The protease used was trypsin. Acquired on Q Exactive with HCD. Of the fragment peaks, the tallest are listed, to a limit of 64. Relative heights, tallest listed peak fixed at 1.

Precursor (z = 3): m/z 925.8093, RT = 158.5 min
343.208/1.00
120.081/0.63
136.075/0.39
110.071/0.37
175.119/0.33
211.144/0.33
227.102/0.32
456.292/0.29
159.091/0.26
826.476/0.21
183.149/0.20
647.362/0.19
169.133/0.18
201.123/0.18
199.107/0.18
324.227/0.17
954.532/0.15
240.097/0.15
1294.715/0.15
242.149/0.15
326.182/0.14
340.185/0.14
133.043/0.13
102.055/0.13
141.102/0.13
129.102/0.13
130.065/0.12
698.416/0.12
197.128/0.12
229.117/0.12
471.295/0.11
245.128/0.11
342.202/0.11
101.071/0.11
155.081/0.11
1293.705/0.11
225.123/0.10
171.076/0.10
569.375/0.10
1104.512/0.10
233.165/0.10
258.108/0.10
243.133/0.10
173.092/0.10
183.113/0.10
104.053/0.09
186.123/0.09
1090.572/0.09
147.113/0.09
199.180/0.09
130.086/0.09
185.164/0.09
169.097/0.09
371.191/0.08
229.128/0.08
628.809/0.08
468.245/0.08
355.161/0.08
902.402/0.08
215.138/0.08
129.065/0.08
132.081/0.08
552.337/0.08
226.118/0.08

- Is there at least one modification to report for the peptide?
  Yes, the peptide has carbamidomethylation on C11.

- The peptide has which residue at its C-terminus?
  Arginine, R.

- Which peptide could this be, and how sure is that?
  FPLILDLYDMC[+57.0215]TPELQQELLPAR
Match confidence: secure

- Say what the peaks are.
  101.071 -> imm(Q) | 102.055 -> imm(E) | 104.053 -> imm(M) | 120.081 -> imm(F) | 133.043 -> imm(C(cam)) | 136.075 -> imm(Y) | 141.102 -> internal-PA-CO | 169.097 -> internal-PA | 175.119 -> y1 | 183.149 -> internal-PL-CO | 199.107 -> internal-TP | 201.123 -> internal-LD-CO | 211.144 -> internal-PL | 215.138 -> internal-EL-CO | 225.123 -> internal-EL-H2O | 227.102 -> internal-PE | 229.117 -> internal-LD | 229.128 -> y2-NH3 | 240.097 -> internal-QE-H2O | 242.149 -> internal-LQ | 243.133 -> internal-EL | 245.128 -> b2 | 258.108 -> internal-QE | 324.227 -> internal-PLI | 326.182 -> y3-NH3 | 340.185 -> internal-PEL | 342.202 -> internal-ILD | 343.208 -> y3 | 371.191 -> internal-ELQ | 456.292 -> y4 | 468.245 -> internal-PELQ | 471.295 -> b4 | 552.337 -> internal-PLILD | 569.375 -> y5 | 647.362 -> y11++ | 698.416 -> y6 | 826.476 -> y7 | 954.532 -> y8 | 1090.572 -> b9 | 1293.705 -> y11 | 1294.715 -> y11 isotope